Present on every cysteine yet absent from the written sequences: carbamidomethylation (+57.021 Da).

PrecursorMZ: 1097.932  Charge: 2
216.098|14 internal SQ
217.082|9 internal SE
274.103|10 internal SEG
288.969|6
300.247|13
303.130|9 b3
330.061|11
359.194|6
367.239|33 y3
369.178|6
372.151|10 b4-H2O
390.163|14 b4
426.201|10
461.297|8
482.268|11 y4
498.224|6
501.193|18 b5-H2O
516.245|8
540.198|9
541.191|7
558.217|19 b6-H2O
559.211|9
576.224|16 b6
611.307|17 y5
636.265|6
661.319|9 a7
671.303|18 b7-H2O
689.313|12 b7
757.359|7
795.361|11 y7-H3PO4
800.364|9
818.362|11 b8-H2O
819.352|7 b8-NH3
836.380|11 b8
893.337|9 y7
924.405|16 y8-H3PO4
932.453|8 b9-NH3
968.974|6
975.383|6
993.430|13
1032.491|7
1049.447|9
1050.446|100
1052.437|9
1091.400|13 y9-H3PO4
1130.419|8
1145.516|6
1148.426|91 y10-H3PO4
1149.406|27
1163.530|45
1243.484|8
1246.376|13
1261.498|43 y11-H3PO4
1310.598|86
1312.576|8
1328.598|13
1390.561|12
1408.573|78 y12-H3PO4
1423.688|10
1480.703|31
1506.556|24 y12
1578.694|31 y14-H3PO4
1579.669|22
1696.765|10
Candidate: SSQSEGIFLGS(+79.97)ES(+79.97)DEDSVR(+6.02), near certain
Modified residues: phosphorylation on S11, phosphorylation on S13 and a heavy SILAC label on R19 | Chemical formula: C76[13C]6H131N23O43P2 | Matched intensity: 50% | Species: Homo sapiens

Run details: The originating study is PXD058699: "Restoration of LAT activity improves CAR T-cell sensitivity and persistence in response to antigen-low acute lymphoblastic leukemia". The sample derives from Homo sapiens. Conditions of this sample: strain: Jurkat (CD22BBz CAR clone) co-incubated with NALM6; material: cells; time: 15 min co-incubation; extract: phosphopeptides (TiO2 and Fe-NTA enrichment); fraction: high pH fraction 5. The proteins had been digested by trypsin. Fragment spectra were generated by HCD and measured on Q Exactive HF-X.